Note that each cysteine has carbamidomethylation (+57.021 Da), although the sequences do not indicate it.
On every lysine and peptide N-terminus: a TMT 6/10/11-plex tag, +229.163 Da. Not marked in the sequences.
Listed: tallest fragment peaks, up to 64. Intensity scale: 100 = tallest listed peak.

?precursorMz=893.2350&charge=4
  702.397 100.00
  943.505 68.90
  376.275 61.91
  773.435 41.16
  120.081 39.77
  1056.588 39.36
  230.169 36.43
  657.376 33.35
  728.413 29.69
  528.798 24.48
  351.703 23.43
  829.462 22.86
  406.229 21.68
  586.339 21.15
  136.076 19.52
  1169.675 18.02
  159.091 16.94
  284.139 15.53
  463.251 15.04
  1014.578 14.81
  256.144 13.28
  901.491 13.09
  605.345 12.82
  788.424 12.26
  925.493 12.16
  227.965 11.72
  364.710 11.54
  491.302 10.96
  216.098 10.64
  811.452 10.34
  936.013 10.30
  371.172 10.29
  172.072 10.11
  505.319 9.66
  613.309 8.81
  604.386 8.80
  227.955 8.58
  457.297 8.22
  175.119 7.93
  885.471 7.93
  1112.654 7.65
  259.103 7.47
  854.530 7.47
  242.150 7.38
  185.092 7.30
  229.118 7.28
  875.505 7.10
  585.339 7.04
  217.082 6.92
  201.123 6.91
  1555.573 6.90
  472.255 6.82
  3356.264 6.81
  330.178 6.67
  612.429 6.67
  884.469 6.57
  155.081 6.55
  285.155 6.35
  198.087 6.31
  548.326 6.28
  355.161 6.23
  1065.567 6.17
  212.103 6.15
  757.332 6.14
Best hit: NLEAATNIIFSNGLLDPWSGGGVLQAPNDK (confidence 99%)
Modifications: only the fixed ones; Elemental formula: C154[13C]8H255N39[15N]2O49; Calculated monoisotopic mass: 3568.8931 Da; Error: +5.0 ppm; Cleavages seen: 15 of 29; Protein's organism: Drosophila melanogaster; Observed mass: 3568.911 Da
Peak identities:
  702.397 100.00 (y4+)
  943.505 68.90 (b7+)
  376.275 61.91 (y1+)
  773.435 41.16 (y5+)
  120.081 39.77 (imm(F))
  1056.588 39.36 (b8+)
  230.169 36.43 (cleaved tag)
  657.376 33.35 (b4+)
  728.413 29.69 (b5+)
  528.798 24.48 (?)
  351.703 23.43 (y4++)
  829.462 22.86 (b6+)
  406.229 21.68 (?)
  586.339 21.15 (b3+)
  136.076 19.52 (?)
  1169.675 18.02 (b9+)
  159.091 16.94 (imm(W))
  284.139 15.53 (internal PW)
  463.251 15.04 (?)
  1014.578 14.81 (y7+)
  256.144 13.28 (internal PW-CO)
  901.491 13.09 (y6+)
  605.345 12.82 (y3+)
  788.424 12.26 (?)
  925.493 12.16 (b7-H2O+)
  227.965 11.72 (?)
  364.710 11.54 (?)
  491.302 10.96 (y2+)
  216.098 10.64 (internal TN)
  811.452 10.34 (b6-H2O+)
  936.013 10.30 (?)
  371.172 10.29 (internal PWS)
  172.072 10.11 (internal NG)
  505.319 9.66 (?)
  613.309 8.81 (?)
  604.386 8.80 (?)
  227.955 8.58 (?)
  457.297 8.22 (b2+)
  175.119 7.93 (?)
  885.471 7.93 (?)
  1112.654 7.65 (?)
  259.103 7.47 (internal SNG)
  854.530 7.47 (?)
  242.150 7.38 (internal LQ)
  185.092 7.30 (?)
  229.118 7.28 (internal LD)
  875.505 7.10 (?)
  585.339 7.04 (?)
  217.082 6.92 (?)
  201.123 6.91 (internal LD-CO)
  1555.573 6.90 (?)
  472.255 6.82 (?)
  3356.264 6.81 (?)
  330.178 6.67 (?)
  612.429 6.67 (?)
  884.469 6.57 (y6-NH3+)
  155.081 6.55 (?)
  285.155 6.35 (internal NGL)
  198.087 6.31 (internal TN-H2O)
  548.326 6.28 (y8-H2O++)
  355.161 6.23 (?)
  1065.567 6.17 (?)
  212.103 6.15 (internal PN)
  757.332 6.14 (?)

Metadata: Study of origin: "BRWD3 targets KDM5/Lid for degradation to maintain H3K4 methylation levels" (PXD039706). This one is from Drosophila melanogaster. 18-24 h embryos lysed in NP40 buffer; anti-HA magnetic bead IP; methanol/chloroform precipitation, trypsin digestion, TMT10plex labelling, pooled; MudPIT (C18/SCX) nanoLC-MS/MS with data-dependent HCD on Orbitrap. The sample: material: embryos; time: 18-24 h after egg laying; extract: anti-HA immunoprecipitation; mixed conditions: BRWD3-HA IP and Oregon-R control IP, 3 replicates each. The peptides come from proteins digested with trypsin. Acquisition: HCD on Orbitrap Fusion.